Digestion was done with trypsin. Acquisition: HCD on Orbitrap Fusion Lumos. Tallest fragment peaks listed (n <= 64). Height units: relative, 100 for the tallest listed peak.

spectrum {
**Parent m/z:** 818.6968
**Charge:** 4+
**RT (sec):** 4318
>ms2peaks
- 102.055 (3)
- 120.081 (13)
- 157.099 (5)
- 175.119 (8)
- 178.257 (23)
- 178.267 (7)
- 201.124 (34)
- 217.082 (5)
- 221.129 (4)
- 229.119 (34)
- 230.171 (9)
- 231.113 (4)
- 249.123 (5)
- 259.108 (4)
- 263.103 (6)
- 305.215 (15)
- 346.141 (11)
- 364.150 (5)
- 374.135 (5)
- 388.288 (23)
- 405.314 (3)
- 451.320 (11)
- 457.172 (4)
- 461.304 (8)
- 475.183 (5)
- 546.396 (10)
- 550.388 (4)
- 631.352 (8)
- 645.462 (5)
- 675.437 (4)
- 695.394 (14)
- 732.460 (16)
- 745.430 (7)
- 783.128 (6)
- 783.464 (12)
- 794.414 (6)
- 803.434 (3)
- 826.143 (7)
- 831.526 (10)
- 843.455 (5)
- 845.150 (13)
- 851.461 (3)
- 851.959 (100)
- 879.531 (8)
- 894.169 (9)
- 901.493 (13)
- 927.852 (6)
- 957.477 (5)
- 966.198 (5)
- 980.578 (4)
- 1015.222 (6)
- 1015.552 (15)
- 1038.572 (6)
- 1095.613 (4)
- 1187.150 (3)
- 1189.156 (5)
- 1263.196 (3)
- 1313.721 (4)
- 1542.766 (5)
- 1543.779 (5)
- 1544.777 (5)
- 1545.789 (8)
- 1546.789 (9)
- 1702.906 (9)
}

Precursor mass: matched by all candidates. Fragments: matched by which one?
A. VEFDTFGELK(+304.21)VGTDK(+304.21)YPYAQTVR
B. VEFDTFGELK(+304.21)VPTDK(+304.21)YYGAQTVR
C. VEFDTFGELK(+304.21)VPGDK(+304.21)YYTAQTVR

B.

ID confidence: 99%
Fragment annotation: 175.119 y1 +R, 631.352 y6, 794.414 y7 +Y, 957.477 y8 +Y, 695.394 y9++ +K(+304.21), 803.434 y11++ +TD, 1702.906 y12 +P, 851.959 y12++, 901.493 y13++ +V, 745.430 y14+++ +K(+304.21), 783.128 y15+++ +L, 826.143 y16+++ +E, 845.150 y17+++ +G, 894.169 y18+++ +F, 927.852 y19+++ +T, 966.198 y20+++ +D, 1015.222 y21+++ +F, 229.119 b2 +VE, 843.455 y12-NH3++, 201.124 a2, 217.082 internal-DT, 221.129 internal-TF-CO, 231.113 internal-TF-H2O, 249.123 internal-TF, 263.103 internal-FD, 346.141 internal-FDT-H2O, 364.150 internal-FDT, 546.396 internal-LK(+304.21), 645.462 internal-LK(+304.21)V, 675.437 internal-ELK(+304.21), 732.460 internal-GELK(+304.21), 102.055 E immonium, 120.081 F immonium, 305.215 cleaved tag, 783.464 y15+++ isotope, 1015.552 y21+++ isotope